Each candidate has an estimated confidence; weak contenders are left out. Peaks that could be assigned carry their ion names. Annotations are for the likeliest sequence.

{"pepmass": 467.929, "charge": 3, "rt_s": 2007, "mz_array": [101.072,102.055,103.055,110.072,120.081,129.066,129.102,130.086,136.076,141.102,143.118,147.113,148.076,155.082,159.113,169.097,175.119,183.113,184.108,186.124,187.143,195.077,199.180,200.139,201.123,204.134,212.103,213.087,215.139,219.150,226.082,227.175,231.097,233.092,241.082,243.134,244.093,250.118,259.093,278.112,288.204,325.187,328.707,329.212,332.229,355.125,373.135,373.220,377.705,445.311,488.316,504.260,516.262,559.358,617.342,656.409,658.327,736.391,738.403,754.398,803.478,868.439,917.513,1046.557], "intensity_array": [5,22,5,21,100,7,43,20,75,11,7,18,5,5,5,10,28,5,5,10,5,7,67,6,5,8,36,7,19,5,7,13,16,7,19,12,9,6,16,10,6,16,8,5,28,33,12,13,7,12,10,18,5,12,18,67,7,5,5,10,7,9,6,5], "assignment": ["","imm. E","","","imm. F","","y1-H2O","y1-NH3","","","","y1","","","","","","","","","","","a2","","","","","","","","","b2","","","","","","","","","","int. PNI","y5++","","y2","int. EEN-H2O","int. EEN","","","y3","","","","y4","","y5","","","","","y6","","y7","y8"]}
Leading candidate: IIEENFPNIK(+57.02)K
Reliability: 60%
Runners-up: IIEENFPNLK(+57.02)K (confidence 15%)
Leucine and isoleucine cannot be told apart here.
Neutral mass: 1400.765 Da

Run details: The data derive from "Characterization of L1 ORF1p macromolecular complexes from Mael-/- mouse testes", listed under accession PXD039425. Sample source (organism): Mus musculus. Sample details: strain: C57BL/6; material: testis extract; genotype: Mael knockout; time: 3 months of age; treatment: anti-ORF1p immunoprecipitation; rnase treatment: RNase A, T1 and I. Digestion: trypsin. Spectra were acquired by HCD fragmentation; the instrument was Q Exactive.